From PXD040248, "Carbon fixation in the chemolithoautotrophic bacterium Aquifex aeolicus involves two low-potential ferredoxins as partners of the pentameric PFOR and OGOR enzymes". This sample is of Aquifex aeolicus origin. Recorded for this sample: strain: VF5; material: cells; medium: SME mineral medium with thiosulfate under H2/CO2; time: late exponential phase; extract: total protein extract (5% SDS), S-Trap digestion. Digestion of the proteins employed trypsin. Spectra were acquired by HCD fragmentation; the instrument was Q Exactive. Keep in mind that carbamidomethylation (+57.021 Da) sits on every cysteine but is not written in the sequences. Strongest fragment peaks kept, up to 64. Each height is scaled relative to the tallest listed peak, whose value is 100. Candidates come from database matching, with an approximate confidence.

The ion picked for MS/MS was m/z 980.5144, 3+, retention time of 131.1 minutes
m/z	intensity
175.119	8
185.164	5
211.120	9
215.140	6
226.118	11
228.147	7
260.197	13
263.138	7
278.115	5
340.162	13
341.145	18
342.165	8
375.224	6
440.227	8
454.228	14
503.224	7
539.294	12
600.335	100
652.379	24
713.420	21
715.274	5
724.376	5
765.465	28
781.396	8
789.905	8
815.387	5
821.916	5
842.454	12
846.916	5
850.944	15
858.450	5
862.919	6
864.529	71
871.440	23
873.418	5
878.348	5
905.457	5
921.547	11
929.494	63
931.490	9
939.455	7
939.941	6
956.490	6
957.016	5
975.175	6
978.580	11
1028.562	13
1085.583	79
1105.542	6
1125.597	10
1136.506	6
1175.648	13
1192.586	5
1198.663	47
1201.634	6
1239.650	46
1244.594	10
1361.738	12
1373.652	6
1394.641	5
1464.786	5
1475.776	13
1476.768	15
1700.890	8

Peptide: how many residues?
Number of residues: 27.

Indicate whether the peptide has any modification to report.
Yes: oxidation on M11.

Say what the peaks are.
260.20 is y2 | 375.22 is y3 | 600.34 is y5 | 713.42 is y6 | 842.45 is y7 | 929.49 is y8 | 1028.56 is y9 | 1085.58 is y10 | 1198.66 is y11 | 1361.74 is y12 | 1475.78 is y13 | 1700.89 is y15 | 850.94 is y15++ | 228.15 is b2 | 440.23 is b4 | 539.29 is b5 | 652.38 is b6 | 765.47 is b7 | 864.53 is b8 | 921.55 is b9 | 978.58 is b10 | 1125.60 is b11 | 1239.65 is b12 | 789.91 is b15++ | 871.44 is b16++ | 956.49 is b18++ | 211.12 is b2-NH3 | 1175.65 is b12-CH4SO | 724.38 is b14-NH3++ | 781.40 is b15-NH3++ | 862.92 is b16-NH3++ | 1105.54 is b21-NH3++ | 226.12 is int(PQ) | 278.12 is int(NY) | 340.16 is int(NPQ) | 341.15 is int(PQD) | 454.23 is int(LPQD) | 503.22 is int(PQNY) | 1476.77 is y13 iso1

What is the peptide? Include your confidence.
ARPDVILVGGM(+15.99)NPQNYLGVSELPQDIK (prob. 0.99)

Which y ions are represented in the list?
y2, y3, y5, y6, y7, y8, y9, y10, y11, y12, y13 and y15.

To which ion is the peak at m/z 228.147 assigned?
Identity of m/z 228.147: b2 - the first 2 residues (AR), charge 1+.